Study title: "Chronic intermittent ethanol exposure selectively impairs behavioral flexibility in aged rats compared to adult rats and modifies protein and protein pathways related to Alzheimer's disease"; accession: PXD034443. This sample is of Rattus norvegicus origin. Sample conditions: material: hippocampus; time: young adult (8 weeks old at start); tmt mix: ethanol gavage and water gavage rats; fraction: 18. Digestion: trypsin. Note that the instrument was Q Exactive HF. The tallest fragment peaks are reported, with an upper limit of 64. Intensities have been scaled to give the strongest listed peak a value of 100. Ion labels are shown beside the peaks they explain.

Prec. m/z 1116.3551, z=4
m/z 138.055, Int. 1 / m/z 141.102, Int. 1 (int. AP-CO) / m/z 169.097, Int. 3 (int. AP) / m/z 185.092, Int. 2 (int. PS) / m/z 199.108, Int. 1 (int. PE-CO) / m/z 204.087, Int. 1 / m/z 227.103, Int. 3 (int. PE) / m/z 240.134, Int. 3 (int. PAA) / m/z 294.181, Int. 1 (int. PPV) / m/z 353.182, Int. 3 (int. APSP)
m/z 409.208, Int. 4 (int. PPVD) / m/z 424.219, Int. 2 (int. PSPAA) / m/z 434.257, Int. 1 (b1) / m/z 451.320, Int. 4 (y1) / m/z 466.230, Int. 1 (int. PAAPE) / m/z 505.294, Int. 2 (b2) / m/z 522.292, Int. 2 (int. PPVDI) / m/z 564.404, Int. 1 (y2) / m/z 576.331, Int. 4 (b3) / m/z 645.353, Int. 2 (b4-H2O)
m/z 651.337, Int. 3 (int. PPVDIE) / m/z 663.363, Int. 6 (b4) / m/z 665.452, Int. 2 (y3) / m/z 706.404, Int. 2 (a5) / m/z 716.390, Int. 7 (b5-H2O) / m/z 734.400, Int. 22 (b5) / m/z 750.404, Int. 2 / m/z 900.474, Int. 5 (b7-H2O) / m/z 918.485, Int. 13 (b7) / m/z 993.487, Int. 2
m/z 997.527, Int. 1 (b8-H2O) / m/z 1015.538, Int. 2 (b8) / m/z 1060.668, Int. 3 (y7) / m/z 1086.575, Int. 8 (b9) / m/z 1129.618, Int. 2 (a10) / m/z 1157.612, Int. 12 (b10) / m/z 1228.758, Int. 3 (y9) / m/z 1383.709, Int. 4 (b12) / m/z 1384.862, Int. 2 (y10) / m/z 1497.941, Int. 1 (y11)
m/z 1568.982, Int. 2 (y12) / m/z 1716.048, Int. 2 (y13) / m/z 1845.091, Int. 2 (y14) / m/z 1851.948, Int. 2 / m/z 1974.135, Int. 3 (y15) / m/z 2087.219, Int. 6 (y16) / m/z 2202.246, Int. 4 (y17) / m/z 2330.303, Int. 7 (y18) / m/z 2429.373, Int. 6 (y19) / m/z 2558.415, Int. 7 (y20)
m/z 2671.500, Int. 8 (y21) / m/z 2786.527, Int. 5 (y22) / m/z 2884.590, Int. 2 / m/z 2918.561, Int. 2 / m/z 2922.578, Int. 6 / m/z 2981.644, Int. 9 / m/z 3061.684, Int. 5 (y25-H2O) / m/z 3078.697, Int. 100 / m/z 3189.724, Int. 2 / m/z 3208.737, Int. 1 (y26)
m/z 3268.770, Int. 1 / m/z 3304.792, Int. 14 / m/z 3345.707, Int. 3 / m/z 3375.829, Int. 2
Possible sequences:
- (tmtpro)-EAASAPSPAAPEPPVDIEVQDLEEFALRPAPQGITIK(tmtpro) (99%)
Modifications: a TMTpro tag on the N-terminus and a TMTpro tag on K37 | Theoretical neutral mass: 4461.3928 Da | Precursor mass error: -0.3 ppm | Intensity explained: 57% | Bonds covered: 29 of 36 | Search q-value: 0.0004